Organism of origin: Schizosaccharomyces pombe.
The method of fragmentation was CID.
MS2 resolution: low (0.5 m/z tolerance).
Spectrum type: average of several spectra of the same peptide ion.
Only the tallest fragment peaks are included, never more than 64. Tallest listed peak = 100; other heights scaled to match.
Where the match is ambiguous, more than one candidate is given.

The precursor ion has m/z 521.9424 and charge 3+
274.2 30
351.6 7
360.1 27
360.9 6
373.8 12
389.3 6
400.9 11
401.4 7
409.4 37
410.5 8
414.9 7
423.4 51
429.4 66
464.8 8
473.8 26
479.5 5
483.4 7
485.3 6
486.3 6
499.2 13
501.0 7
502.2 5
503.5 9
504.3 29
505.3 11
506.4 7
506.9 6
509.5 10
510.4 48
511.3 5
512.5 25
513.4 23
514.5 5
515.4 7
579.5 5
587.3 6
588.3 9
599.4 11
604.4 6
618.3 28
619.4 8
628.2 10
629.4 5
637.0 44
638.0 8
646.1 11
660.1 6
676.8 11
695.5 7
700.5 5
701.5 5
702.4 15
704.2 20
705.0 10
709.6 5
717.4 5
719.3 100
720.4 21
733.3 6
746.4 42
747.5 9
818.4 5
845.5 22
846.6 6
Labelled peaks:
| m/z | ion |
|---|---|
| 274.2 | y2 +VR |
| 389.3 | y3 +D |
| 504.3 | y4 +D |
| 618.3 | y5 +N |
| 719.3 | y6 +T |
| 818.4 | y7 +V |
| 483.4 | y8(2+) +F |
| 485.3 | b5 |
| 599.4 | b6 +N |
| 746.4 | b7 +F |
| 373.8 | b7(2+) |
| 845.5 | b8 +V |
| 423.4 | b8(2+) |
| 473.8 | b9(2+) +T |
| 646.1 | b12(2+) +NDD |
| 695.5 | b13(2+) +V |
| 486.3 | y4-H2O |
| 400.9 | y7-H2O(2+) |
| 464.8 | b9-H2O(2+) |
| 637.0 | b12-H2O(2+) |
| 505.3 | y4+i |
| 619.4 | y5+i |
| 720.4 | y6+i |
| 747.5 | b7+i |
| 846.6 | b8+i |
ID: KGVSINFVTNDDVR (confidence 99%)
Mods: none
Elemental formula: C67H110N20O23
Theoretical neutral mass: 1562.8053 Da
Share of listed intensity explained: 52%
Source protein: ATP-dependent RNA helicase eIF4A (tif1, P47943)
Residues: 355-368
Protein's organism: Schizosaccharomyces pombe
Residues whose order the peaks leave open: K1-I5